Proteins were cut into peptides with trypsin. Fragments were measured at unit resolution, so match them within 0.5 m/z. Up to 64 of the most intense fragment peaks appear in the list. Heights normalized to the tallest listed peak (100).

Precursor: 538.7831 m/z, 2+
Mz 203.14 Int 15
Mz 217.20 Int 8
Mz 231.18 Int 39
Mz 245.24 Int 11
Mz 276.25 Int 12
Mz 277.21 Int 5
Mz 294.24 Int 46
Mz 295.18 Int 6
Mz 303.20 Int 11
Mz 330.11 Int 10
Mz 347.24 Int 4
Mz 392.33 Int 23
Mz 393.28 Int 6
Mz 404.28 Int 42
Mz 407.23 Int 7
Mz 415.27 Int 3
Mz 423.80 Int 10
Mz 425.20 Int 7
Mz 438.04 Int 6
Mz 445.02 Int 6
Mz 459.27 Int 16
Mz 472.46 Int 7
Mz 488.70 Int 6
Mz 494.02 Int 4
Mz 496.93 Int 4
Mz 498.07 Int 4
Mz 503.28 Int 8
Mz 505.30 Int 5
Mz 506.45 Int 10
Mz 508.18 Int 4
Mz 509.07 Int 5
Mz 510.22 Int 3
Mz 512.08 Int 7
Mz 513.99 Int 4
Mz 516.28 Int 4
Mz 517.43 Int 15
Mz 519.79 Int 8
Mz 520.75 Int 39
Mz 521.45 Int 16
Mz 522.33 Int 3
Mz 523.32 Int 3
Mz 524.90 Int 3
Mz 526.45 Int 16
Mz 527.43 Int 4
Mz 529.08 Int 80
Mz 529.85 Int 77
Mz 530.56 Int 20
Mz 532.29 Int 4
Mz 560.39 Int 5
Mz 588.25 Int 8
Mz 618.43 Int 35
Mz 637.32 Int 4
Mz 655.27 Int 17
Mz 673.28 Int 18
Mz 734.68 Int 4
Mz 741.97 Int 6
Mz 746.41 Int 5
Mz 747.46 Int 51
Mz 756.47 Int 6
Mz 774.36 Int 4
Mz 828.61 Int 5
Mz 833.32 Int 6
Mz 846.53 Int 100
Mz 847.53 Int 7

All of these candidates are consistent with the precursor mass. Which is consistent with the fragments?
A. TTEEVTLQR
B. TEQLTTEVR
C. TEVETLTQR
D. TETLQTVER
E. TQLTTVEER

TEVETLTQR (C).

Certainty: 99%
Fragment ions:
- y7, 846.53
- y6, 747.46
- y3, 404.28
- b2, 231.18
- y5, 618.43
- b6, 673.28
- b4, 459.27
- y4, 517.43
- a2, 203.14
- y2, 303.20
- b3, 330.11
- y7²⁺, 423.80
- y7 M+1, 847.53
- b7-H2O, 756.47
- a7, 746.41
- y7-H2O, 828.61
- b5, 560.39
- a5, 532.29
- b7, 774.36